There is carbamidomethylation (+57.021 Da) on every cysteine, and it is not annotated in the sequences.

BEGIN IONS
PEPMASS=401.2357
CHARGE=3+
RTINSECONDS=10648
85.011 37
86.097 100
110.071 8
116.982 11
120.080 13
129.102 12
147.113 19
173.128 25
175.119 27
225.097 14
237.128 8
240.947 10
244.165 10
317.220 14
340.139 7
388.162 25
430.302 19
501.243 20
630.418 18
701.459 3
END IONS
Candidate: HSYIASLLGIK (99%)
Formula: C56H92N14O15
Calculated mass: 1200.6867 Da
Precursor error: -1.2 ppm
Observed mass: 1200.685 Da
Residues the ladder does not order: H1-S2, S6-L7, G9-I10
Peak annotations:
m/z 147.113: y1
m/z 317.220: y3
m/z 430.302: y4
m/z 630.418: y6
m/z 701.459: y7
m/z 225.097: b2
m/z 388.162: b3
m/z 501.243: b4
m/z 129.102: y1-H2O
m/z 86.097: immonium L/I
m/z 110.071: immonium H

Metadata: Origin (species): Pseudomonas putida KT2440. Recorded for this sample: strain: PaW85 (KT2440 isogenic); material: whole cells; genotype: wild type; medium: M9 glucose + casamino acids; time: mid-log phase. The enzyme used for digestion was trypsin. Instrument | LTQ Orbitrap XL.